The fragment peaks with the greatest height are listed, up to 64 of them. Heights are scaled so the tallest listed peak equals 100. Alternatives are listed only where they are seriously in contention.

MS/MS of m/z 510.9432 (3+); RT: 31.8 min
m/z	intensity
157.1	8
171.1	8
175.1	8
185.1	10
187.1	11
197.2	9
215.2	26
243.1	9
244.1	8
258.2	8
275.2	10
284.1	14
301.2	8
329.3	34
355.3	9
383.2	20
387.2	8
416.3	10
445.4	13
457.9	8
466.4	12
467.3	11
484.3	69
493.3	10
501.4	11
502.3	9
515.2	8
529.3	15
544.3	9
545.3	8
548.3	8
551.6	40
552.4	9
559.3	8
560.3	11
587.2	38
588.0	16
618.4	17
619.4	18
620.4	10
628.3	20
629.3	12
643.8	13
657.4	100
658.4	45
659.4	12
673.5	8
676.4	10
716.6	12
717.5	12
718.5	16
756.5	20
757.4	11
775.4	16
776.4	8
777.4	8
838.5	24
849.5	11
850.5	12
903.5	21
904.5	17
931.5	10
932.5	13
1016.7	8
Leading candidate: VN[Deamidated]GDQLFVPDAVKK [98%]
Molecular formula: C69H111N17O22 | Intensity explained: 38% | Stretches of unproven order: G3-D4, A11-V12
Annotated peaks: a2 (187.1); b2 (215.2); y2-NH3 or b5++ (258.2); y2 (275.2); y6++ (329.3); b4 (387.2); y4 (445.4); b5 (515.2); y5 (560.3); b6 (628.3); y6 (657.4); y6 M+1 (658.4); y13++ (716.6); y7 (756.5); y7 M+1 (757.4); b7 (775.4); b7 M+1 (776.4); y8 (903.5); y9 (1016.7)

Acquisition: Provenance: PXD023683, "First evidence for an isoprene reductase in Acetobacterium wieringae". Recorded for this sample: organism: enrichment culture (Acetobacterium wieringae and Comamonas sp.); material: cells; medium: H2/bicarbonate minimal medium; treatment: isoprene; time: 10 days. Peptides were produced with trypsin as the protease. These are HCD spectra acquired on Orbitrap Fusion Lumos. The fragment scans are low resolution (about ±0.5 m/z).